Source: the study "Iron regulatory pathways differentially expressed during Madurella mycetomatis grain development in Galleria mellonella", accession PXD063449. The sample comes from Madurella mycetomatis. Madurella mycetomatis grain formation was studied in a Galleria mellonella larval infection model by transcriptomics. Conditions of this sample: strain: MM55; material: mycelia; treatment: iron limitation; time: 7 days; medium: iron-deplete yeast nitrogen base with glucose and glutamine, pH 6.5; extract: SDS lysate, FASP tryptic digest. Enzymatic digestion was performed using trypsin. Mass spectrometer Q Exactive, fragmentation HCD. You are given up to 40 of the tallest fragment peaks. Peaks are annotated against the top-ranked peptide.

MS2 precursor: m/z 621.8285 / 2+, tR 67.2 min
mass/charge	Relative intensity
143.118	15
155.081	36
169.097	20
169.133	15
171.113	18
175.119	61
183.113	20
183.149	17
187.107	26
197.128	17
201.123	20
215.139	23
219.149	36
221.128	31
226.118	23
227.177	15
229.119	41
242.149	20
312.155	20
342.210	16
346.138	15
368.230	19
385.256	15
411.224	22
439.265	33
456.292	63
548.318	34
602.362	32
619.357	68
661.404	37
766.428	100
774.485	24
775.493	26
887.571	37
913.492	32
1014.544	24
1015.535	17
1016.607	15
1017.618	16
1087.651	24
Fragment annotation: 175.119 = y1, 456.292 = y4, 619.357 = y5, 766.428 = y6, 913.492 = y7, 1014.544 = y8, 229.119 = b2, 342.210 = y3-NH3, 439.265 = y4-NH3, 312.155 = b3-H2O, 201.123 = a2, 169.097 = internal-PA
Putative peptide: LDTFFYPALR [0.99]
Modifications: none
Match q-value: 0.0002
Taxon: Madurella mycetomatis
Neutral mass: 1241.642 Da
Residues the ladder does not order: L1-D2, P7-L9